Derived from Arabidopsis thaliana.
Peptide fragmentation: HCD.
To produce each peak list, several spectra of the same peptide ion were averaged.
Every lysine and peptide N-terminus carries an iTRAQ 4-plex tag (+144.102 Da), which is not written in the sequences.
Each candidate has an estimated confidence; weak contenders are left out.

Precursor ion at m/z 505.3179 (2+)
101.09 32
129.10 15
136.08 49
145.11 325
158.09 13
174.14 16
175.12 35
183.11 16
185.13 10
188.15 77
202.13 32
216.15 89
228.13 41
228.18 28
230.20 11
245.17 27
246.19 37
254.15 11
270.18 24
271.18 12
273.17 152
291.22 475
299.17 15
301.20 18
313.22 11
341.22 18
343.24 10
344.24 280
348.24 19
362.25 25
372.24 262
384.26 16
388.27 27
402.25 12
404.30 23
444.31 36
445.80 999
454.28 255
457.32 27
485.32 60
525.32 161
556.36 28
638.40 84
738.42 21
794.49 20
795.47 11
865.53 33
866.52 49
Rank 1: AGVIAYK 0.99
Modifications: only the fixed ones; Theoretical neutral mass: 1008.6212 Da; From protein: Phosphomethylpyrimidine synthase, chloroplastic (THIC, O82392); Order not fixed by the main ion series: none
Labelled peaks:
291.22  y1
145.11  cleaved tag
344.24  a3
372.24  b3
454.28  y2
525.32  y3
273.17  b2
216.15  b1
638.40  y4
188.15  a1
485.32  b4
136.08  Imm-Y
556.36  b5
457.32  a4
245.17  a2
270.18  int. GVI
794.49  y6
341.22  int. GVIA
185.13  int. IA